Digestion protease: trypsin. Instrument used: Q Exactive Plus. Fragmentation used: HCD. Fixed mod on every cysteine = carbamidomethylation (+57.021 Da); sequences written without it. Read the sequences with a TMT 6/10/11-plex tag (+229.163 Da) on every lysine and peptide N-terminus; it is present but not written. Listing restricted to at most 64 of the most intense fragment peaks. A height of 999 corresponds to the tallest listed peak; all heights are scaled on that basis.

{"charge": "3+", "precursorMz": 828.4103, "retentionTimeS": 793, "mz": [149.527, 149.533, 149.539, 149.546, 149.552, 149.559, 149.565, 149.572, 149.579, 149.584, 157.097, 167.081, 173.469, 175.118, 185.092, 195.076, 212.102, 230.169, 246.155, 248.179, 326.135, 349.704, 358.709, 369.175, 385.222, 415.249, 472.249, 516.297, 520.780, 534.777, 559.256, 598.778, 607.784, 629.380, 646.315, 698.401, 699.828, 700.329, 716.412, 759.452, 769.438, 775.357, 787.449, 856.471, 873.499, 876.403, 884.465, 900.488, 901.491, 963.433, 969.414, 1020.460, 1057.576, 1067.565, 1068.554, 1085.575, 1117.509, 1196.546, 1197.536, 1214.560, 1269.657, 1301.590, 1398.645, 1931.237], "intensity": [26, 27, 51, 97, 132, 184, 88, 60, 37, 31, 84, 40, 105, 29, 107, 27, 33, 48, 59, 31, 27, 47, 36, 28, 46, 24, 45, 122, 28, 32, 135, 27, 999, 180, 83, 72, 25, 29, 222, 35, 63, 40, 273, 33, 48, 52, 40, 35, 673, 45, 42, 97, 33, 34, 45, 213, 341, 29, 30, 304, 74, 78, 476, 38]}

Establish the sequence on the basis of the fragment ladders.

From precursor m/z 828.4103 and charge 3+, the neutral mass comes to 2482.209 Da.

y ions in order from the C-terminus, measured from water plus a proton (19.018):
y1 175.118: +156.100 = R
y2 246.155: +71.037 = A
y4 472.249: +226.094 = possibly E + P (order not shown)
y6 646.315: +174.066 = a mass that would fit S + S
y7 775.357: +129.042 = E
y8 876.403: +101.046 = T
y9 963.433: +87.030 = S
y10 1020.460: +57.027 = G
y11 1117.509: +97.049 = P
y12 1214.560: +97.051 = P
y13 1301.590: +87.030 = S
y14 1398.645: +97.055 = P
Subtract the last y ion from the whole peptide (MH+): 1084.57 = residues not identified by this step

b series, reading in from the N-terminus, initial value a proton (1.007):
b2 415.249: +414.242 = possibly A + N, or G + Q, after taking off the terminal +229.16 (order not shown)
b3 516.297: +101.048 = T
b4 629.380: +113.083 = L/I
b5 716.412: +87.032 = S
b6 787.449: +71.037 = A
b7 901.491: +114.042 = N
b9 1085.575: +184.084 = possibly P + S (order not shown)
b11 1269.657: +184.082 = possibly P + S (order not shown)

Partial sequence: (414.242 Da)TLSAN(184.084 Da)PSPPGSTE(174.066 Da)(226.094 Da)AR. Mass does not tell L from I, so L stands for either.

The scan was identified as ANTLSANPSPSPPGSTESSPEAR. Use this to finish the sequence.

414.242 Da is (+229.16)-AN, whose residues add up to 414.243.
184.084 Da is PS, whose residues add up to 184.085.
174.066 Da is SS, whose residues add up to 174.064.
226.094 Da is PE, whose residues add up to 226.095.
Calculated mass 2482.214 Da; observed 2482.209 Da.

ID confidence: 99%
Ion assignments: internal-PS-CO at 157.10, internal-PS-H2O at 167.08, y1+ at 175.12, internal-PS at 185.09, internal-NP at 212.10, tag ion at 230.17, y2+ at 246.16, internal-PSPS at 369.18, b2+ at 415.25, y4+ at 472.25, b3+ at 516.30, y11++ at 559.26, y12-H2O++ at 598.78, y12++ at 607.78, b4+ at 629.38, y6+ at 646.32, b5-H2O+ at 698.40, y14++ at 699.83, y14++ 13C at 700.33, b5+ at 716.41, a6+ at 759.45, b6-H2O+ at 769.44, y7+ at 775.36, b6+ at 787.45, a7+ at 873.50, y8+ at 876.40, b7-NH3+ at 884.47, b7+ at 901.49, y9+ at 963.43, y10+ at 1020.46, a9+ at 1057.58, b9-H2O+ at 1067.57, b9-NH3+ at 1068.55, b9+ at 1085.58, y11+ at 1117.51, y12-H2O+ at 1196.55, y12-NH3+ at 1197.54, y12+ at 1214.56, b11+ at 1269.66, y13+ at 1301.59, y14+ at 1398.65